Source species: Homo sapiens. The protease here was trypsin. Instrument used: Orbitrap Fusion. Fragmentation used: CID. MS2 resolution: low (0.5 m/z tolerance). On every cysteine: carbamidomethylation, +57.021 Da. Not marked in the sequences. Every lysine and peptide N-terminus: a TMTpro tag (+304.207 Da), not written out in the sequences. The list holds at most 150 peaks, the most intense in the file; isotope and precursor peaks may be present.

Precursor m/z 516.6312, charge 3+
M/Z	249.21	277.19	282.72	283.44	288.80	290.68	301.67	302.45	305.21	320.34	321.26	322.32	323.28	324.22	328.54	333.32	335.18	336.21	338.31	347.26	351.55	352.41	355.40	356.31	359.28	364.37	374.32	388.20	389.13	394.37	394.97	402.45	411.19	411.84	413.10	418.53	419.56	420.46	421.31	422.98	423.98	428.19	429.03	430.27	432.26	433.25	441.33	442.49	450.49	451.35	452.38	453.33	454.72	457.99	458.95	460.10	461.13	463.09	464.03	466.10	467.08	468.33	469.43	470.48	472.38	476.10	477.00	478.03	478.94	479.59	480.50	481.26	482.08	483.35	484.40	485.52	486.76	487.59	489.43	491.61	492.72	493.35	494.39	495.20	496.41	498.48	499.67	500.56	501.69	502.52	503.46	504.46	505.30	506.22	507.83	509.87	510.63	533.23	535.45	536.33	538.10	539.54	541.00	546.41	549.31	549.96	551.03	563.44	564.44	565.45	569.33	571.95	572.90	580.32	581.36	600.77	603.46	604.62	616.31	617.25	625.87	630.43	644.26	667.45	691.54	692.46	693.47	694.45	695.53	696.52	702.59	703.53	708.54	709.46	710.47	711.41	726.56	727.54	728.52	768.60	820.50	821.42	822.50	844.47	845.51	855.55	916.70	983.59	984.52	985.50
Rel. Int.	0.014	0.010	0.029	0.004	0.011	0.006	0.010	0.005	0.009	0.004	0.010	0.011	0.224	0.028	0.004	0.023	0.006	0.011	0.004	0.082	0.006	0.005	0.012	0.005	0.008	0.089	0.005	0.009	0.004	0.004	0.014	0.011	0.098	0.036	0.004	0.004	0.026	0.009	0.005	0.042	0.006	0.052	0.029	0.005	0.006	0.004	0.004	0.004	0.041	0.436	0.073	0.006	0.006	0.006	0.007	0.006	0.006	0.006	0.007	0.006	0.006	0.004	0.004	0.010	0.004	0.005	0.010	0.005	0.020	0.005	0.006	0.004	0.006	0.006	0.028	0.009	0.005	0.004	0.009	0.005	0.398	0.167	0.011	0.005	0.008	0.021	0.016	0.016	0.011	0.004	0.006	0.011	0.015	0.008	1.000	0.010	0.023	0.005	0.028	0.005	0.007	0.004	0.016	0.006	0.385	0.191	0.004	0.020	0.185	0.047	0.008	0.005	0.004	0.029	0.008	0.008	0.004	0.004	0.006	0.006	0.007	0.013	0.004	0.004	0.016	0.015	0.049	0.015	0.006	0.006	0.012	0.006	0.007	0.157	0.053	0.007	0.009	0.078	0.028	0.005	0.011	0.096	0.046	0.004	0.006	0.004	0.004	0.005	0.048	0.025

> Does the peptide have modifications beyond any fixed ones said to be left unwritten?
No, none.

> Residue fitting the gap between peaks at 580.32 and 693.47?
A residue mass of 113.08, that of leucine or isoleucine (L/I), matches the observed gap of 113.15.

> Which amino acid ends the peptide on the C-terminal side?
Lysine [K].

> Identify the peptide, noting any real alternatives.
1. DCIQYIK (85%)
2. something else (15%)

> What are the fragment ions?
y1 451.35; y2 564.44; y2^2 282.72; y3 727.54; y3^2 364.37; b2 580.32; b3 693.47; b3^2 347.26; b4 821.42; b4^2 411.19; b5 984.52; b5^2 492.72; b6^2 549.31; y3-H2O 709.46; y1 isotope 452.38; y2 isotope 565.45; b2 isotope 581.36; b3 isotope 694.45; y3 isotope 728.52; b4 isotope 822.50; b5 isotope 985.50

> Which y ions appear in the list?
y1, y2 and y3.